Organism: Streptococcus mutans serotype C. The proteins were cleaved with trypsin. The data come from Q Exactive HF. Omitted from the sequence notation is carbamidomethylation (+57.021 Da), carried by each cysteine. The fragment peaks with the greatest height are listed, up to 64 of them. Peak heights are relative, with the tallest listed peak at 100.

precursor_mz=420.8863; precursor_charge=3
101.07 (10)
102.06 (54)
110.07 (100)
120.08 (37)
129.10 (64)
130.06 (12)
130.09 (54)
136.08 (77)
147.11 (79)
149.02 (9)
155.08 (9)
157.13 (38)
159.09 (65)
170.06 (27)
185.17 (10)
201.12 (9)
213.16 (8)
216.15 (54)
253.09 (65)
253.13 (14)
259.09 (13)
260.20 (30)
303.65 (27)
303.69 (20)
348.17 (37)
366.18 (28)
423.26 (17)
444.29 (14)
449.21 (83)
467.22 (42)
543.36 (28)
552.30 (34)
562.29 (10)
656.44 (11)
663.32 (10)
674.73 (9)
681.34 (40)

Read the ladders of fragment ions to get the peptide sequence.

For precursor m/z 420.8863 and charge 3+: neutral mass 1259.637 Da.

y series, read from the C-terminus, beginning at water plus a proton (19.018):
y1 147.11: +128.09 = K
y2 260.20: +113.09 = L/I
y3 423.26: +163.06 = Y
y4 552.30: +129.04 = E
y5 681.34: +129.04 = E
Whole peptide (MH+) minus the last y ion: 579.30 = residues left unassigned

b series (read from the N-terminus; start 1.007, a proton):
b2 253.09: +252.08 = a gap, perhaps D + H
b3 366.18: +113.09 = L/I
b4 467.22: +101.04 = T

Across the two ladders, b 467.22 to the complement of y 681.34: 113.09 = L/I

Combined: [252.08 Da]LTLEEYLK. These steps give only the mass of each gap. Read L as L or I.

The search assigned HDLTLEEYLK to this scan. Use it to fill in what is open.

252.08 Da is HD, whose residues add up to 252.086.
Calculated mass 1259.640 Da; observed 1259.637 Da.

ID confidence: 99%
Peak identities:
110.07,immonium H
449.21,b4-H2O+
147.11,y1+
136.08,immonium Y
253.09,b2+
129.10,y1-H2O+
130.09,y1-NH3+
102.06,immonium E
467.22,b4+
681.34,y5+
348.17,b3-H2O+
552.30,y4+
260.20,y2+
366.18,b3+
423.26,y3+
259.09,int EE